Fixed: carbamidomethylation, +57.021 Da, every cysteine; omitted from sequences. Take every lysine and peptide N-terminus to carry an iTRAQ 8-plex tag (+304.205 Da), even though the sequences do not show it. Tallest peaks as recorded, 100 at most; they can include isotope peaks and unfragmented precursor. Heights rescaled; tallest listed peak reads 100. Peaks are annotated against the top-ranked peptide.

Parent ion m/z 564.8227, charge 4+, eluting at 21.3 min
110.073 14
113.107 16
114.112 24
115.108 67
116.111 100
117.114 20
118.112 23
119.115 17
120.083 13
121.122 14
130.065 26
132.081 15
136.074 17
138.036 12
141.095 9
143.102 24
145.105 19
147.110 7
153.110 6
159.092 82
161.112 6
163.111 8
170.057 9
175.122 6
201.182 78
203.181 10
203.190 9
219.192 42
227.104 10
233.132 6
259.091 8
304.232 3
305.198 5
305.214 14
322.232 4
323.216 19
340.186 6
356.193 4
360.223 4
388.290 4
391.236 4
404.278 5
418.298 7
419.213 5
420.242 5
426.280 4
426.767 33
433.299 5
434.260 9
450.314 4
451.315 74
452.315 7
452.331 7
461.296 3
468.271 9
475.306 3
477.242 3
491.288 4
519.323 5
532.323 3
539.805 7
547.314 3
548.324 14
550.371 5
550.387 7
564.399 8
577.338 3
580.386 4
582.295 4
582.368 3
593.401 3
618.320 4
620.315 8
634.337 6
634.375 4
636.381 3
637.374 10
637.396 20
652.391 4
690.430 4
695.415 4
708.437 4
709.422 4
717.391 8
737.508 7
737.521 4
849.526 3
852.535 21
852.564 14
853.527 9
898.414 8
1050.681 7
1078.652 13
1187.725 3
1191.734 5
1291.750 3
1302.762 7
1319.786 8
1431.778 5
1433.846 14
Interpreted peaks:
mz,ion
451.315,y1
637.396,y2
737.508,b1
852.535,b2
426.767,b2++
475.306,b3++
1078.652,b4
1191.734,b5
1319.786,b6
1433.846,b7
1302.762,b6-NH3
340.186,internal PEL
356.193,internal LQN
159.092,imm W
305.214,intact tag
113.107,reporter
114.112,reporter
115.108,reporter
116.111,reporter
117.114,reporter
118.112,reporter
119.115,reporter
121.122,reporter
452.315,y1 M+1
First choice: KDPELQNWWK
Probability correct: 99%
PTMs: only the fixed ones
Calculated mass: 2255.2831 Da
Precursor mass error: -9.5 ppm
Intensity explained: 48%
Backbone bonds with an ion: 9 of 9
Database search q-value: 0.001
Neutral mass: 2255.262 Da
Order not fixed by the main ion series: none

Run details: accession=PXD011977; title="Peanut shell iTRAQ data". This one is from Arachis hypogaea. Experimental condition: run type: fraction series; material: shell; extract: high-pH reversed-phase peptide fraction; itraq channels: mixed treatment conditions. Digest: trypsin. MS used: TripleTOF 5600.